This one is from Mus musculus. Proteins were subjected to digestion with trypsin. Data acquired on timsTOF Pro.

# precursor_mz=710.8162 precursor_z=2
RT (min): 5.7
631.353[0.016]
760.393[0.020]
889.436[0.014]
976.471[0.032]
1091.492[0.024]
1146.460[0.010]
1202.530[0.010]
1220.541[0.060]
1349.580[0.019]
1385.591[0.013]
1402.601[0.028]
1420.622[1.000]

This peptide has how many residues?
It has 12 residues.

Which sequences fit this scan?
AEEDSEEAREQK (confidence 99%)

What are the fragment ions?
631.353 y5 | 760.393 y6 | 889.436 y7 | 976.471 y8 | 1091.492 y9 | 1220.541 y10 | 1349.580 y11 | 1146.460 b10 | 1202.530 y10-18 | 1420.622 precursor